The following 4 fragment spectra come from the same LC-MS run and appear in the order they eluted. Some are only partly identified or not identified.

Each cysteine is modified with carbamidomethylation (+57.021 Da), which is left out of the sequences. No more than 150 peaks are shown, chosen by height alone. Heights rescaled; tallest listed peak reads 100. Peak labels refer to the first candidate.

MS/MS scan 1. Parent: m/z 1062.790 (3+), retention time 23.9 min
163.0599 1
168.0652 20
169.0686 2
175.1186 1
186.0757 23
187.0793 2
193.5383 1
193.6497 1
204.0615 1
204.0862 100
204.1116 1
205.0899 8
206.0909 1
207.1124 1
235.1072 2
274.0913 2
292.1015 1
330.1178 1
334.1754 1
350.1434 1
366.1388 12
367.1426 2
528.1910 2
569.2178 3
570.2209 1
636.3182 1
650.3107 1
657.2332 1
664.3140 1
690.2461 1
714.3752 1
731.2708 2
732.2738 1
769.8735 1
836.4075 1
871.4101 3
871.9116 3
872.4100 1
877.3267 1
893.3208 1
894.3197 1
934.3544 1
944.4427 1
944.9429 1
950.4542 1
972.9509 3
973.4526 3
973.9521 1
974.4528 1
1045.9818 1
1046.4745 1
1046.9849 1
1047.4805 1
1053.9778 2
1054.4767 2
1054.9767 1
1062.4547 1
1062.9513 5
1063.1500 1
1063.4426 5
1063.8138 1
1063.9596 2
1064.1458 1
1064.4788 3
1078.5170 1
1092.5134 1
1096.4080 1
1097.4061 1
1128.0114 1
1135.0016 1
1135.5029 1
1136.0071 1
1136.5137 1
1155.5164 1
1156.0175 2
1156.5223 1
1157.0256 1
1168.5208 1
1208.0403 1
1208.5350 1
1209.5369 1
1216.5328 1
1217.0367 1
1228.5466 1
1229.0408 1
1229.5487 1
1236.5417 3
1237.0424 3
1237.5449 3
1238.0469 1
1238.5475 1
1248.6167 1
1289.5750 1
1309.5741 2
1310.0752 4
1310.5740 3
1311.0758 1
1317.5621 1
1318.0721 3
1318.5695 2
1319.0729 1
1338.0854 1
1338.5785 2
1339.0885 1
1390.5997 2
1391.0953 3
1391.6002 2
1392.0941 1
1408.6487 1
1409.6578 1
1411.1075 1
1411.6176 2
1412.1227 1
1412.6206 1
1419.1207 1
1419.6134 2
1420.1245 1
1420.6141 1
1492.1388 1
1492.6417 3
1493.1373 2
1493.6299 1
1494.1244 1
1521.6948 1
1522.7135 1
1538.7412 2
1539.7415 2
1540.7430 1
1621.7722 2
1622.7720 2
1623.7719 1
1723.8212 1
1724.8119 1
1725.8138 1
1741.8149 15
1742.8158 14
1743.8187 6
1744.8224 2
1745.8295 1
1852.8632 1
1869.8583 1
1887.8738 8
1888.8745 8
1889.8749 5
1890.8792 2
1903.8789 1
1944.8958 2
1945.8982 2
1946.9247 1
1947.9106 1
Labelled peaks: none
Best match: none found

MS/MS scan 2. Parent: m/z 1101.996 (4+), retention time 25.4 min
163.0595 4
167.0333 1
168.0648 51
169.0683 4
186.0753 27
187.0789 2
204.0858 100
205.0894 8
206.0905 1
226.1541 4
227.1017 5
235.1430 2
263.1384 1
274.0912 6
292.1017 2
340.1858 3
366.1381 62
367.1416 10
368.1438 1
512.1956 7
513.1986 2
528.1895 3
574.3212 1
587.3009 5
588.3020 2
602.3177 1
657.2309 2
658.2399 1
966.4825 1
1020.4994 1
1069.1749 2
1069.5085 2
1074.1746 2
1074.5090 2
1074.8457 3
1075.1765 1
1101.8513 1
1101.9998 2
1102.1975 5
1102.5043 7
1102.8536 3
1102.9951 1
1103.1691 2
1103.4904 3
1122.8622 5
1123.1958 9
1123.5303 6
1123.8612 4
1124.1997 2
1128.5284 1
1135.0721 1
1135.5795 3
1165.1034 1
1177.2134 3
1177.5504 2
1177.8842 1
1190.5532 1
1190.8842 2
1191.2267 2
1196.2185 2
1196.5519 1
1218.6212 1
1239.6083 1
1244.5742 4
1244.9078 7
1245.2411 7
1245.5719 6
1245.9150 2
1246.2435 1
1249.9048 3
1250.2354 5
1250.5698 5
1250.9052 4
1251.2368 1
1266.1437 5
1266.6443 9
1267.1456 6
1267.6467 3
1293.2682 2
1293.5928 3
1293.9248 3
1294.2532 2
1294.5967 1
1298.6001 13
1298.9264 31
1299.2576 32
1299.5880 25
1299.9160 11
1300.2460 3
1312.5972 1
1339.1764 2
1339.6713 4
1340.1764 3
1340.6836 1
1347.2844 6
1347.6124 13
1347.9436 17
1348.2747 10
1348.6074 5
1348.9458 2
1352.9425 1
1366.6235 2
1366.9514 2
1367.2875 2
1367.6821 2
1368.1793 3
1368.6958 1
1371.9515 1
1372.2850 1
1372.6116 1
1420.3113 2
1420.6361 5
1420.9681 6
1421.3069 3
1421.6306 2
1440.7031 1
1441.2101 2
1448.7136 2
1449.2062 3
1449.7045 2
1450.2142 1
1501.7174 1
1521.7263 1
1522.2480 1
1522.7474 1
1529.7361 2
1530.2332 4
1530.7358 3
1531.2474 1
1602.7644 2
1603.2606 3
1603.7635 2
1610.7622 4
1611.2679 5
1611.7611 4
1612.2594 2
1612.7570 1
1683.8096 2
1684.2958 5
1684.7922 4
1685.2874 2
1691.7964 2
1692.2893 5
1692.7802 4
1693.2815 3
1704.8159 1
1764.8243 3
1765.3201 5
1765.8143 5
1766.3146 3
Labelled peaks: none
Best match: unassigned

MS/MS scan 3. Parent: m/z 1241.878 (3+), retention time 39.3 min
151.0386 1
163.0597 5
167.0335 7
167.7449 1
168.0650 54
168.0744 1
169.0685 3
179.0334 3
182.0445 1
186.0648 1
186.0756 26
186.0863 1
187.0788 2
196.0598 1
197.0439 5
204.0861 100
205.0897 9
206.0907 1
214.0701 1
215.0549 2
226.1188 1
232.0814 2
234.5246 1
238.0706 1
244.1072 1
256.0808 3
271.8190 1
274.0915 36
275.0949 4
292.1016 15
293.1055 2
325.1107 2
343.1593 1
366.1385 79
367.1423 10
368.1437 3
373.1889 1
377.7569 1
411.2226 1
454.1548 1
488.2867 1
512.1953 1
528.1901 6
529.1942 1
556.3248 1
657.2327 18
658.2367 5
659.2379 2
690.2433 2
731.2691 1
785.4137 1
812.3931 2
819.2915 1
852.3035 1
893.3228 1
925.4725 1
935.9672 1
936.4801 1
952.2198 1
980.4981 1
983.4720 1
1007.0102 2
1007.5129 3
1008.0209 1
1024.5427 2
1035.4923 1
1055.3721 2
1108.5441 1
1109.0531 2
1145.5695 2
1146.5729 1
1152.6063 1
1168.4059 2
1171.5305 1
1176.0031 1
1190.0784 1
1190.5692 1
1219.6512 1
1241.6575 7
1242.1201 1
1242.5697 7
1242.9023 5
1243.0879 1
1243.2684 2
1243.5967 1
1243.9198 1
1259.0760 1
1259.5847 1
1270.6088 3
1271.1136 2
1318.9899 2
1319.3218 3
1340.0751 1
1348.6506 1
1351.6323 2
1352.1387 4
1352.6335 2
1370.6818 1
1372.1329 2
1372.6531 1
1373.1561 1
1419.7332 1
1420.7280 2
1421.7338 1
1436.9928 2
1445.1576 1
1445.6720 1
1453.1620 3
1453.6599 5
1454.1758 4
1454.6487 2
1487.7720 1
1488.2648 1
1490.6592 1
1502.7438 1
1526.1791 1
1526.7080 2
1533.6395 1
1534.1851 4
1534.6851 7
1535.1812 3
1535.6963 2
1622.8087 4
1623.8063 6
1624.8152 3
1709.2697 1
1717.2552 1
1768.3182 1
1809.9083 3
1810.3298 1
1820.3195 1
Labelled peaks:
812.3931  y6
925.4725  y7 +L
1024.5427  y8 +V
1152.6063  y9 +Q
168.0650  ox HexNAc-2H2O
186.0756  ox HexNAc-H2O
204.0861  ox HexNAc
274.0915  ox NeuAc-H2O
292.1016  ox NeuAc
366.1385  ox HexHexNAc
528.1901  ox Hex2HexNAc
657.2327  ox HexHexNAcNeuAc
1007.0102  Y1++
1108.5441  Y2++
1270.6088  Y4++
1351.6323  Y5++
1809.9083  Y0
169.0685  ox HexNAc-2H2O isotope
187.0788  ox HexNAc-H2O isotope
205.0897  ox HexNAc isotope
206.0907  ox HexNAc 2nd isotope
275.0949  ox NeuAc-H2O isotope
293.1055  ox NeuAc isotope
367.1423  ox HexHexNAc isotope
368.1437  ox HexHexNAc 2nd isotope
529.1942  ox Hex2HexNAc isotope
658.2367  ox HexHexNAcNeuAc isotope
659.2379  ox HexHexNAcNeuAc 2nd isotope
1007.5129  Y1++ isotope
1008.0209  Y1++ 2nd isotope
1109.0531  Y2++ isotope
1271.1136  Y4++ isotope
1352.1387  Y5++ isotope
1352.6335  Y5++ 2nd isotope
Best match: LNDTTLQVLNTWYTK carrying about 1914 Da of N-glycan of unsettled composition (probable)

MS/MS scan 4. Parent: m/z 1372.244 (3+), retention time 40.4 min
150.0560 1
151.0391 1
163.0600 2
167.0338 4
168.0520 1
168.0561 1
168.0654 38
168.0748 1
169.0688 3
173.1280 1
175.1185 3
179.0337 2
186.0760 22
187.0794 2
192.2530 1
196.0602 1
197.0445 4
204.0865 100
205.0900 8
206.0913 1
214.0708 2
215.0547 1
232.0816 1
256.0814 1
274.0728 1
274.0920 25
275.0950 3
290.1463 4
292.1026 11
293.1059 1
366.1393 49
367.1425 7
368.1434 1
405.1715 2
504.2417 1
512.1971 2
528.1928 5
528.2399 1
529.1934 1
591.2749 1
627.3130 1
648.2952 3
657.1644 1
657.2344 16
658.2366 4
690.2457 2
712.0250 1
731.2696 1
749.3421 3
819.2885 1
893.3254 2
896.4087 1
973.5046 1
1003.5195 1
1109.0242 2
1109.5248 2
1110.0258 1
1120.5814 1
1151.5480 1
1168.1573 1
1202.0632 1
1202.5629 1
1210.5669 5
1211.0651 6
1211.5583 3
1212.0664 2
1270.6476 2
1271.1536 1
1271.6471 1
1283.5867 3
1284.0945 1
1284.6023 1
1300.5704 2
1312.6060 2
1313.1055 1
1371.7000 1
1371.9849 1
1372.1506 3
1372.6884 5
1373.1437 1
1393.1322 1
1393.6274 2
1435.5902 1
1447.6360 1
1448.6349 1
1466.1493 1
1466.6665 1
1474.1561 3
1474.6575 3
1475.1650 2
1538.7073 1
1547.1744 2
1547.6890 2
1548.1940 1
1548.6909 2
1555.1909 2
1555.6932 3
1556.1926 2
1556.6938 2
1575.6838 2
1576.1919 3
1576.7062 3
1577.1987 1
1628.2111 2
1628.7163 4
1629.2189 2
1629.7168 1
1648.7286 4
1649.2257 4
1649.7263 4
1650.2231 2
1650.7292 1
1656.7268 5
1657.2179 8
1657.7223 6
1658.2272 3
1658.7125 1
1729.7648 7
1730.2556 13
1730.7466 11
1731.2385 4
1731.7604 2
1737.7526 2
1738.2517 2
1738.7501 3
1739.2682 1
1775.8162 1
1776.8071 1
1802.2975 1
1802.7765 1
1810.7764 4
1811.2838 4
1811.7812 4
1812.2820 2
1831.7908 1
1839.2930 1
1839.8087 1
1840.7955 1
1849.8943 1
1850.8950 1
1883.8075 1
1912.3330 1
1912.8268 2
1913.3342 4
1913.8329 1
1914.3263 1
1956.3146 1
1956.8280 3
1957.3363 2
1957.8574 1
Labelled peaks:
175.1185  y1 +R
290.1463  y2 +D
405.1715  y3 +D
648.2952  y6 +GSV
749.3421  y7 +T
896.4087  y8 +F
973.5046  b11
168.0654  ox HexNAc-2H2O
186.0760  ox HexNAc-H2O
204.0865  ox HexNAc
274.0920  ox NeuAc-H2O
292.1026  ox NeuAc
366.1393  ox HexHexNAc
512.1971  ox HexHexNAcFuc
528.1928  ox Hex2HexNAc
657.2344  ox HexHexNAcNeuAc
1109.0242  Y0++
1210.5669  Y1++
1283.5867  Y1+Fuc++
1393.1322  Y3++
1474.1561  Y4++
1555.1909  Y5++
169.0688  ox HexNAc-2H2O isotope
187.0794  ox HexNAc-H2O isotope
205.0900  ox HexNAc isotope
206.0913  ox HexNAc 2nd isotope
275.0950  ox NeuAc-H2O isotope
293.1059  ox NeuAc isotope
367.1425  ox HexHexNAc isotope
368.1434  ox HexHexNAc 2nd isotope
529.1934  ox Hex2HexNAc isotope
658.2366  ox HexHexNAcNeuAc isotope
1109.5248  Y0++ isotope
1110.0258  Y0++ 2nd isotope
1211.0651  Y1++ isotope
1211.5583  Y1++ 2nd isotope
1212.0664  Y1++ 3rd isotope
1284.0945  Y1+Fuc++ isotope
1284.6023  Y1+Fuc++ 2nd isotope
1393.6274  Y3++ isotope
1474.6575  Y4++ isotope
1475.1650  Y4++ 2nd isotope
1555.6932  Y5++ isotope
1556.1926  Y5++ 2nd isotope
1556.6938  Y5++ 3rd isotope
Best match: SLGSGGSVSQLFSN[Glycan:HexNAc4Hex4Fuc1NeuAc1]FTGSVDDR (probable)
Formula: C166H264N32O88

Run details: Digestion enzyme: trypsin. Ion dissociation was performed by HCD.